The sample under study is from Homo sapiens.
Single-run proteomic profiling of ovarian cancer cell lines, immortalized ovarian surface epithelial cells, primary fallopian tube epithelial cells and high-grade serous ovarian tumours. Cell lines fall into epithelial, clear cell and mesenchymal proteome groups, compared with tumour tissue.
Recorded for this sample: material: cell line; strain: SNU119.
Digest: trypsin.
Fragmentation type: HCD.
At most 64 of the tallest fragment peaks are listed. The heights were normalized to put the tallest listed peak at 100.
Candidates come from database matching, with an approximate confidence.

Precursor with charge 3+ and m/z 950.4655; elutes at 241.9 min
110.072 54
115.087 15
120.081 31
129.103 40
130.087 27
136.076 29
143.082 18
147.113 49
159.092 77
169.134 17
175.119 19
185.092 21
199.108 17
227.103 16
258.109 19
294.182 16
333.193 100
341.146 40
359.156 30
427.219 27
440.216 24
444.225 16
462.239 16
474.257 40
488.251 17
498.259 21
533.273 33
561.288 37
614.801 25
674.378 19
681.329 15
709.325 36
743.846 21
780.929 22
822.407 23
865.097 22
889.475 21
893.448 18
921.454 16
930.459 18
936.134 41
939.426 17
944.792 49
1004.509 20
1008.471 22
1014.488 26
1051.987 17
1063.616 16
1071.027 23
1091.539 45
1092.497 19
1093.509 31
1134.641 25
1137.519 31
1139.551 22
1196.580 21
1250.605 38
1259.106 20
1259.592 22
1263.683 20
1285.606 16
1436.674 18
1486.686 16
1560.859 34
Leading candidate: [+43.0058]-VDTVNHLADELINSGHSDAATIAEWK (confidence 0.99)
Molecular formula: C122H189N35O44
Calculated monoisotopic mass: 2848.3628 Da
Protein match: Spectrin beta chain, non-erythrocytic 1 (SPTBN1, Q01082)
Position in protein: 1755-1780
Organism: Homo sapiens
Fragment ions: y2 at 333.193, W immonium at 159.092, H immonium at 110.072, prec-NH3 3+ at 944.792, y1 at 147.113, y10 at 1091.539, b3-H2O at 341.146, y1-H2O at 129.103, b11 at 1250.605, b6 at 709.325, y4 at 533.273, b10 at 1137.519, b21-H2O 2+ at 1093.509, b3 at 359.156, y1-NH3 at 130.087, y19 2+ at 1014.488, y11 2+ at 614.801, b4-H2O at 440.216, b7 at 822.407, y20 2+ at 1071.027, b9 at 1008.471, y21 2+ at 1139.551, y14 2+ at 743.846, y22 2+ at 1196.580, y8 at 889.475, b24 2+ at 1259.106, y9 at 1004.509, b2 at 258.109, b8 at 893.448, b1 at 143.082, b20 2+ at 1051.987, y14 at 1486.686, y3-H2O at 444.225, y3 at 462.239, y17 2+ at 921.454, y12 at 1285.606, a1 at 115.087, a6 at 681.329